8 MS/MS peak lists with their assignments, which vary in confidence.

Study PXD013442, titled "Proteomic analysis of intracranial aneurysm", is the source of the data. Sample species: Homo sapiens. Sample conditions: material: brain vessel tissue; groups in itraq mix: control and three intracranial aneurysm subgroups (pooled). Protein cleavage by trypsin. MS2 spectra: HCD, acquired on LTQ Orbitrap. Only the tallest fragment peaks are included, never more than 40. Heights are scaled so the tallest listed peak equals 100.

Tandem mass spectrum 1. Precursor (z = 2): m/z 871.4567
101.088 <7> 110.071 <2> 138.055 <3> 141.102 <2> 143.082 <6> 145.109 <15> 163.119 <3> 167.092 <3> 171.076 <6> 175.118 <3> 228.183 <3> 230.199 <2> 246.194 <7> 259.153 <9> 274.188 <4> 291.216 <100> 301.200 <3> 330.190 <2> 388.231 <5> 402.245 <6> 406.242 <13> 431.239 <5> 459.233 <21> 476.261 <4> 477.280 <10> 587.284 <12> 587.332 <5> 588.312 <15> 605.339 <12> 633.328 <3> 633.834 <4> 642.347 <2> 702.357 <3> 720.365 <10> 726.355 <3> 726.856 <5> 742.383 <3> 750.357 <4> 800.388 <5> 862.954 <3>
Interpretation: (+144.10)-NAEQYK(+144.10)DQADK(+144.10), confident
Modified residues: an iTRAQ 4-plex tag on the N-terminus, an iTRAQ 4-plex tag on K6 and an iTRAQ 4-plex tag on K11; Chemical formula: C66[13C]9H120N19[15N]3O25; Error: -1.1 ppm; Intensity explained: 76%; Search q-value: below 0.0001; Neutral mass: 1740.899 Da
Assigned peaks: 145.109 = intact tag; 259.153 = b1; 274.188 = y1-17; 291.216 = y1; 330.190 = b2; 388.231 = y2-18; 406.242 = y2; 431.239 = a3; 459.233 = b3; 477.280 = y3; 587.332 = y4-18; 588.312 = y4-17; 605.339 = y4; 633.328 = b8^2+; 633.834 = y8-17^2+; 642.347 = y8^2+; 702.357 = y5-18; 720.365 = y5; 726.355 = b10^2+; 742.383 = y10^2+; 750.357 = b5; 862.954 = parent-17^2+

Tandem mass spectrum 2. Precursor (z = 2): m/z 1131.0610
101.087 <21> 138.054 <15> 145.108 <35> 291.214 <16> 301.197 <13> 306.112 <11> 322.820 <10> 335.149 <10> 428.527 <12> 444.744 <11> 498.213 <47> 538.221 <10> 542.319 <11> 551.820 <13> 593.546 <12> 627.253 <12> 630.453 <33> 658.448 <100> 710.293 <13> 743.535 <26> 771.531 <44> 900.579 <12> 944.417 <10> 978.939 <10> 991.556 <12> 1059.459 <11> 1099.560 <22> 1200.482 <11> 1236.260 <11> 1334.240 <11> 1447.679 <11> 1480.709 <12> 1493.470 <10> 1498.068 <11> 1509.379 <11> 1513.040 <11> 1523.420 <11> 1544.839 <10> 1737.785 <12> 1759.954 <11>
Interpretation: (+144.10)-IQK(+144.10)LESDVSAQM(+15.99)EYC(+57.02)R, probable
Modified residues: an iTRAQ 4-plex tag on the N-terminus, an iTRAQ 4-plex tag on K3, oxidation on M12 and carbamidomethylation on C15; Chemical formula: C89[13C]6H157N25[15N]2O32S2; Error: +0.1 ppm; Intensity explained: 48%; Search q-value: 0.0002; Neutral mass: 2260.107 Da
Assigned peaks: 145.108 = intact tag; 335.149 = y2; 498.213 = y3; 627.253 = y4; 630.453 = a3; 658.448 = b3; 710.293 = y5-64; 743.535 = a4; 771.531 = b4; 900.579 = b5

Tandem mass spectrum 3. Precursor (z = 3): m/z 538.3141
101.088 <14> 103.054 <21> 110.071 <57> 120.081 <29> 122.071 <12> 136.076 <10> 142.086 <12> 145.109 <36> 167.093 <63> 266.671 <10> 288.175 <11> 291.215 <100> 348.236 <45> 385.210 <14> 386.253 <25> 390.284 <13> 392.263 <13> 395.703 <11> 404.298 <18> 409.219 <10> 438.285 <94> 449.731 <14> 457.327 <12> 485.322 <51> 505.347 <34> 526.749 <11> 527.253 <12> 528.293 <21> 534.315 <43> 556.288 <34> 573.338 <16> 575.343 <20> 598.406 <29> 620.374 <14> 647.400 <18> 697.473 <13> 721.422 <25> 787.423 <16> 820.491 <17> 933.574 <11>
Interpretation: (+144.10)-IQVLVEPDHFK(+144.10), confident
Modified residues: an iTRAQ 4-plex tag on the N-terminus and an iTRAQ 4-plex tag on K11; Chemical formula: C70[13C]6H121N17[15N]2O19; Error: -1.5 ppm; Intensity explained: 51%; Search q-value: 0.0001; Neutral mass: 1611.920 Da
Assigned peaks: 110.071 = imm(H); 120.081 = imm(F); 145.109 = intact tag; 288.175 = y3^2+; 291.215 = y1; 385.210 = y5-18^2+; 386.253 = b2; 438.285 = y2; 449.731 = y6-18^2+; 457.327 = a3; 485.322 = b3; 575.343 = y3; 598.406 = b4; 697.473 = b5; 787.423 = y5

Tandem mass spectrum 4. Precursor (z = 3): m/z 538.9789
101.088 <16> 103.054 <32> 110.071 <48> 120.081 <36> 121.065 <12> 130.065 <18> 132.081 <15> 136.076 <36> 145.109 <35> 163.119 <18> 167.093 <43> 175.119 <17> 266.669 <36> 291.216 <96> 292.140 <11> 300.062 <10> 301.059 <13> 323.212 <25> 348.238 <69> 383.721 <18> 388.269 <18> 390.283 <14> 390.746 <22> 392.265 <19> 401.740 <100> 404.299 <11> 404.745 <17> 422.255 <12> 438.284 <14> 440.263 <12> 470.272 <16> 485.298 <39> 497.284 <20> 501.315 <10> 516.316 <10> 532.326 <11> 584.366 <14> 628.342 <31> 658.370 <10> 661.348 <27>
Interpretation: (+144.10)-LC(+57.02)SGVLGTVVHGK(+144.10), probable
Modified residues: an iTRAQ 4-plex tag on the N-terminus, carbamidomethylation on C2 and an iTRAQ 4-plex tag on K13; Chemical formula: C65[13C]6H123N19[15N]2O19S; Error: -1.1 ppm; Intensity explained: 32%; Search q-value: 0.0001; Neutral mass: 1613.915 Da
Assigned peaks: 110.071 = imm(H); 145.109 = intact tag; 291.216 = y1; 348.238 = y2; 485.298 = y3; 584.366 = y4; 661.348 = b5

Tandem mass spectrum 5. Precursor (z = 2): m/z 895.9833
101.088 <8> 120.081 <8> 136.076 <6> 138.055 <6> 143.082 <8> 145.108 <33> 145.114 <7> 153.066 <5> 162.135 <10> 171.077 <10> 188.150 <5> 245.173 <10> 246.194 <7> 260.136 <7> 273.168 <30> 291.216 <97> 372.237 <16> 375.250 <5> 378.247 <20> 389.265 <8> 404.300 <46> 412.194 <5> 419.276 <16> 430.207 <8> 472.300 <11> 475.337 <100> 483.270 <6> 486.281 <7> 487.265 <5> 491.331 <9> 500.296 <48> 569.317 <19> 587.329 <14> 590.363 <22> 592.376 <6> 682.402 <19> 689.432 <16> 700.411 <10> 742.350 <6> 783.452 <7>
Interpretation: (+144.10)-DSTYSLSSTLTLSK(+144.10), probable
Modified residues: an iTRAQ 4-plex tag on the N-terminus and an iTRAQ 4-plex tag on K14; Chemical formula: C72[13C]6H131N17[15N]2O28; Error: -1.8 ppm; Intensity explained: 27%; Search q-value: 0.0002; Neutral mass: 1789.952 Da
Assigned peaks: 136.076 = imm(Y); 145.108 = intact tag; 260.136 = b1; 291.216 = y1; 378.247 = y2; 430.207 = b3-18; 491.331 = y3; 592.376 = y4

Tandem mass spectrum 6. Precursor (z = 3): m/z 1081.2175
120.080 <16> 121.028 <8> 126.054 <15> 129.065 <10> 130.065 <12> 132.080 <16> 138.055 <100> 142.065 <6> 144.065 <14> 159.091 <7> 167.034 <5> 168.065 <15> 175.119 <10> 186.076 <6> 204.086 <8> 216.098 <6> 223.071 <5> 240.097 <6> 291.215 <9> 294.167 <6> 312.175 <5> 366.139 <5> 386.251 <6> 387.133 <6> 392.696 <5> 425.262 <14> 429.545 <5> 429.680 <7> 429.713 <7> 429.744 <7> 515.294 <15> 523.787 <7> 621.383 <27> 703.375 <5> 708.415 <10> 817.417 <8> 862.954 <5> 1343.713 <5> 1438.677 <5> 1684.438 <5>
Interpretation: (+144.10)-LQETSNWLLSQQQADGSFQDLSPVIHR, probable
Modified residues: an iTRAQ 4-plex tag on the N-terminus; Chemical formula: C139[13C]3H221N40[15N]O46; Error: +0.7 ppm; Intensity explained: 31%; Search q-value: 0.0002; Neutral mass: 3240.631 Da
Assigned peaks: 120.080 = imm(F); 159.091 = imm(W); 175.119 = y1; 294.167 = y2-18; 312.175 = y2; 386.251 = b2; 425.262 = y3; 515.294 = b3; 523.787 = y9-18^2+; 621.383 = y5; 703.375 = b5; 708.415 = y6; 817.417 = b6

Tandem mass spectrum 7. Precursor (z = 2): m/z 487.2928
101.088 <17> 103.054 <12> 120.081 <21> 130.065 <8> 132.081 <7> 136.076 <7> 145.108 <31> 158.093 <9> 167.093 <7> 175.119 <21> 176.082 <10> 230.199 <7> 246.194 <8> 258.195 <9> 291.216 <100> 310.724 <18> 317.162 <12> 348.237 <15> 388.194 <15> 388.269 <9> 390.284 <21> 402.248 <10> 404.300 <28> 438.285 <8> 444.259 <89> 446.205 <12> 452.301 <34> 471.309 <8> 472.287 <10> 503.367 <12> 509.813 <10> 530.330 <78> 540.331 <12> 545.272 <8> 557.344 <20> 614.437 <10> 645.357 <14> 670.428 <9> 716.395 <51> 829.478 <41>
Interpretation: (+144.10)-LADLIER, probable
Modified residues: an iTRAQ 4-plex tag on the N-terminus; Chemical formula: C40[13C]3H76N11[15N]O13; Error: -1.6 ppm; Intensity explained: 41%; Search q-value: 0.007; Neutral mass: 972.571 Da
Assigned peaks: 145.108 = intact tag; 158.093 = y1-17; 175.119 = y1; 230.199 = a1; 258.195 = b1; 444.259 = b3; 530.330 = y4; 557.344 = b4; 645.357 = y5; 670.428 = b5; 716.395 = y6

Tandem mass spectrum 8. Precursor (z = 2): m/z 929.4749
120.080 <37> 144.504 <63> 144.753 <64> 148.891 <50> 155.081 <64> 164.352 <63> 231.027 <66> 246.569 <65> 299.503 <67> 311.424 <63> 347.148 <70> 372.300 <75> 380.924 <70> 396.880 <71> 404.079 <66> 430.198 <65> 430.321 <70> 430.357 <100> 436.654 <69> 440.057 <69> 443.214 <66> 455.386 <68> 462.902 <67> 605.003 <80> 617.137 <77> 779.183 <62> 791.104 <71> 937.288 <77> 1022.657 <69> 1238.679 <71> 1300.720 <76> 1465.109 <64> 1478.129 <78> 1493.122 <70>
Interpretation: unidentified
Neutral mass: 1856.935 Da